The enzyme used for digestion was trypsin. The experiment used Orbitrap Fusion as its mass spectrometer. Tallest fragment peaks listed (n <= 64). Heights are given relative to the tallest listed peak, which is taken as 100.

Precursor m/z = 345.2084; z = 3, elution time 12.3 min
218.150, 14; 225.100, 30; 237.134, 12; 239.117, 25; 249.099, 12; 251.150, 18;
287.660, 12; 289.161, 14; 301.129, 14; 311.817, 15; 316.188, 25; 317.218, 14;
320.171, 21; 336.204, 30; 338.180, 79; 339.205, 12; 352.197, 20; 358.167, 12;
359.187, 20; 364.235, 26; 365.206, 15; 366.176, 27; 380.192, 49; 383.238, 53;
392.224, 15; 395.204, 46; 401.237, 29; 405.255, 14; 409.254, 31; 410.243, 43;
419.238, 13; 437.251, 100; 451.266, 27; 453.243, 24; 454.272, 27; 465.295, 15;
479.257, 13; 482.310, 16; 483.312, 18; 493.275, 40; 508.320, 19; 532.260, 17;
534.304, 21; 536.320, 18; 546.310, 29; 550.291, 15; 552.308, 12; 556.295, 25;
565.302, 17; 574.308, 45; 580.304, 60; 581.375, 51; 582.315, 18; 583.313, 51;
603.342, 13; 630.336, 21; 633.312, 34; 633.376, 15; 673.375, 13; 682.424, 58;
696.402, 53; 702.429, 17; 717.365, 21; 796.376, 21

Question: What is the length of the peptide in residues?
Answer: It has 9 residues.

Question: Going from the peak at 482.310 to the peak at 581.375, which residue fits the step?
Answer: The residue mass of valine (V) is 99.068, which matches the gap of 99.065.

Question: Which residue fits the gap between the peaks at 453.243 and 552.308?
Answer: The interval measures 99.065 and matches valine (V), residue mass 99.068.

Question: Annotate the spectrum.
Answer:
HTV-H2O internal 320.171
VVH internal 336.204
HTV internal 338.180
prec-H2O+++ 339.205
b3 352.197
y3 383.238
y7-H2O++ 401.237
y7++ 410.243
HTVV internal 437.251
IHTV internal 451.266
b4 453.243
y4 482.310
b5-H2O 534.304
b5 552.308
y5 581.375
b6-H2O 633.376
y6 682.424

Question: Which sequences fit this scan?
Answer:
1. TIHTVVHVK (0.99)